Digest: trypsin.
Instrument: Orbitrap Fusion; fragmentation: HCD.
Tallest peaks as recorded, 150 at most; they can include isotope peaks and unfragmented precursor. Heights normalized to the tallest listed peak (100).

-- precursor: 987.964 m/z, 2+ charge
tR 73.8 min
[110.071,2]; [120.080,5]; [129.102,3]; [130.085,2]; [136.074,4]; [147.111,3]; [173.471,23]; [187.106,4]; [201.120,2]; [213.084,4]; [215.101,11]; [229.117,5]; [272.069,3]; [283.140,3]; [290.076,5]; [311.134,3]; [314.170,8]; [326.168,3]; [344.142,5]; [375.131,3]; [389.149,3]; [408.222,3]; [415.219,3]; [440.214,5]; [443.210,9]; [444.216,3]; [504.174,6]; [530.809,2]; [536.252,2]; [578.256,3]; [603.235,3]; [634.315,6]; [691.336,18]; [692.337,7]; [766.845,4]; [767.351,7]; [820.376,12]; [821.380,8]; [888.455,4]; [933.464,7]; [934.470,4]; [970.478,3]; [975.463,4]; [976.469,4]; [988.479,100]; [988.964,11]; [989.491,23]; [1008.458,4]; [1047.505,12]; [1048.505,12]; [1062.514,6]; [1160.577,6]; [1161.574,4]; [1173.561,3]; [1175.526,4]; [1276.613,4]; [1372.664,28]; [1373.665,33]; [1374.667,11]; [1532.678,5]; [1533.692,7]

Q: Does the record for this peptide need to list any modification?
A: Yes, it has carbamidomethylation on C5.

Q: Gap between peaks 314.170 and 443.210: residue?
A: It works out to 129.040, which fits glutamate (E) (residue mass 129.043).

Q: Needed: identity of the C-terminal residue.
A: Lysine, written K.

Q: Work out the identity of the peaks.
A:
147.111  y(1)+
408.222  y(4)+
634.315  y(6)+
691.336  y(7)+
820.376  y(8)+
933.464  y(9)+
1047.505  y(10)+
1160.577  y(11)+
1372.664  y(13)+
1532.678  y(14)+
766.845  y(14)++
215.101  b(2)+
314.170  b(3)+
443.210  b(4)+
603.235  b(5)+
129.102  y(1)-H2O+
130.085  y(1)-NH3+
187.106  a(2)+
415.219  a(4)+
201.120  int. VE-CO
213.084  int. PD
229.117  int. VE
272.069  int. EC[+57.0215]-H2O
290.076  int. EC[+57.0215]
326.168  int. PDI
344.142  int. DVE
389.149  int. VEC[+57.0215]
504.174  int. DVEC[+57.0215]
120.080  immonium F
444.216  b(4)+ iso1
692.337  y(7)+ iso1
767.351  y(14)++ iso1
821.380  y(8)+ iso1
934.470  y(9)+ iso1
1048.505  y(10)+ iso1
1161.574  y(11)+ iso1
1373.665  y(13)+ iso1
1374.667  y(13)+ iso2
1533.692  y(14)+ iso1

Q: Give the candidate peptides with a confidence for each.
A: VDVEC[+57.0215]PDINIEGPEGGFK
Confidence: 0.99

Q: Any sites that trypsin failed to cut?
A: None.